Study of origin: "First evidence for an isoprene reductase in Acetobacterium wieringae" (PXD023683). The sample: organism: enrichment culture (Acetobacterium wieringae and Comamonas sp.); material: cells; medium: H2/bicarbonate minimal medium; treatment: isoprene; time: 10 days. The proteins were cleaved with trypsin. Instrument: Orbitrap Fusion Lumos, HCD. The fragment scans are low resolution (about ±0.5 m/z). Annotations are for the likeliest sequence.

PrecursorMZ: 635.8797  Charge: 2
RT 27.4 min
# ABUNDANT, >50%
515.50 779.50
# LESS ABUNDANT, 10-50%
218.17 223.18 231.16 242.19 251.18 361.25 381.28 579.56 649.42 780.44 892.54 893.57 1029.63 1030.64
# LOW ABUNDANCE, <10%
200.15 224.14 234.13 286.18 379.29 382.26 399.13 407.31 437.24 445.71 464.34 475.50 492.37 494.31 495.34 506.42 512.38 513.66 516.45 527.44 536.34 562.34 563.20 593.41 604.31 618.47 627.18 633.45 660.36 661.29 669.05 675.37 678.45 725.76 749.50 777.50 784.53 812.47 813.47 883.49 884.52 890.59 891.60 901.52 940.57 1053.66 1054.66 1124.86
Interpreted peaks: [(218.17, "y2"), (381.28, "y3"), (494.31, "y4"), (593.41, "y5"), (779.50, "y7"), (892.54, "y8"), (1029.63, "y9"), (515.50, "y9 2+"), (579.56, "y10 2+"), (242.19, "b2"), (379.29, "b3"), (492.37, "b4"), (678.45, "b6"), (777.50, "b7"), (890.59, "b8"), (1053.66, "b9"), (200.15, "y2-H2O"), (361.25, "b3-H2O"), (660.36, "b6-H2O"), (464.34, "a4"), (749.50, "a7"), (382.26, "y3 iso1"), (780.44, "y7 iso1"), (891.60, "b8 iso1"), (893.57, "y8 iso1"), (1030.64, "y9 iso1"), (1054.66, "b9 iso1")]
Ranking:
1) LKHIGEVLYAK (high)
Modifications: none
Formula: C60H99N15O15
Theoretical neutral mass: 1269.7445 Da
Precursor mass error: +0.3 ppm
Explained intensity: 71%
Cleavages seen: 8 of 10
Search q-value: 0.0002
Residues the ladder does not order: G5-E6, A10-K11